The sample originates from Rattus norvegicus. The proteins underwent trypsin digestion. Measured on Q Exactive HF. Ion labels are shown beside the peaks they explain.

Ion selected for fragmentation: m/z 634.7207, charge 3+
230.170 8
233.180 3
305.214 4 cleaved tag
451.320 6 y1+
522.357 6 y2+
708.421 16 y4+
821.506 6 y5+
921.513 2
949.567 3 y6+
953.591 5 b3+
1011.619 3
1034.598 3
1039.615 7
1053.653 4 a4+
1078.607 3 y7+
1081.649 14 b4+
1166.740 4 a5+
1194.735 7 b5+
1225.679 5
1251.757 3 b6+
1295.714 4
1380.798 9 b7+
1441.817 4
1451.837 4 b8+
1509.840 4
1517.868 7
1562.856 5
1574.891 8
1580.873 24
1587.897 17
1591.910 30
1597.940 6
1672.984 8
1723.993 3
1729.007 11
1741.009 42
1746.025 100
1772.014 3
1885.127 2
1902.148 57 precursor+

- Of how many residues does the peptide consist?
  Residues: 9.

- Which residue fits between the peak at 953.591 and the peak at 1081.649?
  With a residue mass of 128.059, glutamine (Q) matches the gap of 128.058.

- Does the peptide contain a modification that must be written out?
  Yes, a TMTpro tag on the N-terminus, a TMTpro tag on K2 and a TMTpro tag on K9.

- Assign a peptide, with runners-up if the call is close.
  1) (tmtpro)-SK(tmtpro)EQIGEAK(tmtpro): 0.99

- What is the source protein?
  Ankyrin 2 (Ank2, F1M5N3), residues 2219 to 2227; it is shared, with other genes numbering 1.